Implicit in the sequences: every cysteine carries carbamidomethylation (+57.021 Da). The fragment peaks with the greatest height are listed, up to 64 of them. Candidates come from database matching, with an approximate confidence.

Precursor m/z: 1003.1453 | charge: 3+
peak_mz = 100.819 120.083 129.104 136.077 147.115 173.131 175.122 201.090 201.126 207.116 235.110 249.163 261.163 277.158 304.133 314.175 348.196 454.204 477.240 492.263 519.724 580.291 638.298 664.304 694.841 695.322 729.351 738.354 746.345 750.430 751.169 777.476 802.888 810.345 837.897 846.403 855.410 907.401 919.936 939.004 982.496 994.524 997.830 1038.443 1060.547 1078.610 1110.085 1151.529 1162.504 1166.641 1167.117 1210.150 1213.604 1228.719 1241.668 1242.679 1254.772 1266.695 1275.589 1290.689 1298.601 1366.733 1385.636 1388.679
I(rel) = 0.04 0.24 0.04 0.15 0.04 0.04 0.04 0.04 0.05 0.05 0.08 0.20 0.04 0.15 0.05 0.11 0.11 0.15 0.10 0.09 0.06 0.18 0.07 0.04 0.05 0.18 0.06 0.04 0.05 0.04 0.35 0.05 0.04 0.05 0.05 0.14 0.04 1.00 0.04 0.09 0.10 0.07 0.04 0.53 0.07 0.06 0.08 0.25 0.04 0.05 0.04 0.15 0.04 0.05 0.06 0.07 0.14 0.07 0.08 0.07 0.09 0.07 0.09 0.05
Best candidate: LSGGGAVYHDFGNLSFSFIMPDDGNSFR [0.90]
Mods: none; Calculated mass: 3006.3607 Da; Precursor mass error: +17.7 ppm; Intensity explained: 59%; Bond coverage: 13 of 27; Observed mass: 3006.414 Da; Order not shown by the fragments: L1-S2, G3-N13, G24-F27
Peak identities: [(120.08, "Imm-F"), (136.08, "Imm-Y"), (173.13, "a2"), (175.12, "y1"), (201.13, "b2"), (207.12, "internal SF-CO"), (235.11, "internal SF"), (261.16, "internal FI"), (348.20, "internal LSF"), (454.20, "y8++"), (519.72, "y9++"), (580.29, "y5"), (638.30, "b13++"), (694.84, "b14++"), (695.32, "y6"), (729.35, "b15-H2O++"), (738.35, "b15++"), (802.89, "b16-H2O++"), (810.35, "y7"), (846.40, "b17-H2O++"), (855.41, "b17++"), (907.40, "y8"), (919.94, "b18-H2O++"), (1038.44, "y9"), (1151.53, "y10"), (1275.59, "b13"), (1298.60, "y11"), (1385.64, "y12"), (1388.68, "b14")]

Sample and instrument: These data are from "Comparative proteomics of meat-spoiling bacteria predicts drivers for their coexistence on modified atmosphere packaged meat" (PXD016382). Experimental condition: material: bacterial cells; medium: meat simulation medium; time: exponential growth phase. The proteins were cleaved with trypsin. Spectra from Q Exactive HF-X, fragmentation method HCD.